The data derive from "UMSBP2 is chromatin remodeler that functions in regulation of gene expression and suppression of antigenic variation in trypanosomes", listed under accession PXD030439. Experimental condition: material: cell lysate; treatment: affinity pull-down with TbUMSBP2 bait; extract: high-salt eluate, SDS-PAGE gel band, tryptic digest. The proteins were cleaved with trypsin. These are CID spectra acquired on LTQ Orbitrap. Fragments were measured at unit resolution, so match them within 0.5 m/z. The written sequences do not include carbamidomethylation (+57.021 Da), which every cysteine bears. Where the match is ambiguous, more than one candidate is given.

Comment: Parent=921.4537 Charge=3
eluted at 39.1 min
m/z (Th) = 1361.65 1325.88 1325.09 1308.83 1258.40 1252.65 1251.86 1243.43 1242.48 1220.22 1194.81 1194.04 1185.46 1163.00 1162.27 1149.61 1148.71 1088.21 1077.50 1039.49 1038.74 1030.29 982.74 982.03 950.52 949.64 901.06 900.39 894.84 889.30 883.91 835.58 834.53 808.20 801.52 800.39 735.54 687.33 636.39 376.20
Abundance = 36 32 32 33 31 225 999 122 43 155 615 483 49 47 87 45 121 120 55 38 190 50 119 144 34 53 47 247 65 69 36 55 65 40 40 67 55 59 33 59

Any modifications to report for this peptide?
Yes, record oxidation on M2 and oxidation on M21.

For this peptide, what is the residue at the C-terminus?
K (lysine).

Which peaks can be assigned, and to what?
* 376.20 = b3+
* 636.39 = y5+
* 687.33 = b6+
* 735.54 = y6+
* 800.39 = b7+
* 801.52 = b7+ iso1
* 808.20 = b14++
* 834.53 = y7+
* 883.91 = y23+++
* 889.30 = y15++
* 949.64 = y8+
* 950.52 = y8+ iso1
* 982.03 = y17++
* 1038.74 = y18++
* 1077.50 = y9+
* 1088.21 = y19++
* 1148.71 = y10+
* 1149.61 = y10+ iso1
* 1194.04 = y21++
* 1251.86 = y22++
* 1258.40 = b22++
* 1308.83 = b23++
* 1325.09 = y23++
* 1361.65 = y12+

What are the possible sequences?
IM(ox)DPDVISVDHYNVAQDVVQM(ox)LTK - 0.99

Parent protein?
ATP synthase subunit beta, mitochondrial (Tb427.03.1380, Q9GPE9), residues 383 to 406.

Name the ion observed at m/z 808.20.
The peak at m/z 808.20 is b14++: the first 14 residues (IMDPDVISVDHYNV), charge 2+.

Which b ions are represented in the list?
b3, b6, b7, b14, b22 and b23.